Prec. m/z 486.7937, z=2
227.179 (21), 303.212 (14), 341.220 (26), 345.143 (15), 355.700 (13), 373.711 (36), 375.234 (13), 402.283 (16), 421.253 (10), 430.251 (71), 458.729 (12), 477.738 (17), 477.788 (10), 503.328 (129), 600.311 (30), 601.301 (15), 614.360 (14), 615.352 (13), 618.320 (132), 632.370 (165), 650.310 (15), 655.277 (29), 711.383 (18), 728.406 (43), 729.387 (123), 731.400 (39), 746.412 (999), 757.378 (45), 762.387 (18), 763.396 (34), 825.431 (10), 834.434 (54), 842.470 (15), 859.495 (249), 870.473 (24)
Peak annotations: 303.21 [y2 +KR]; 503.33 [y4 +LS]; 632.37 [y5 +E]; 746.41 [y6 +N]; 373.71 [y6++]; 859.50 [y7 +I]; 430.25 [y7++]; 341.22 [b3 +LIN]; 614.36 [y5-H2O]; 728.41 [y6-H2O]; 729.39 [y6-NH3]; 842.47 [y7-NH3]; 477.79 [p-H2O++]
Hits:
- LINELSKR - 50%
- IINEISKR - 50%
The sequence fits with Ile and with Leu.

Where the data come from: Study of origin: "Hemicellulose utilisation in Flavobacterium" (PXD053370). The sample under study is from Flavobacterium sp. F52. The sample: strain: DSM2064 (UW101); material: whole cells; medium: minimal A medium with glucose. The peptides come from proteins digested with trypsin. Acquisition was done on Orbitrap Fusion.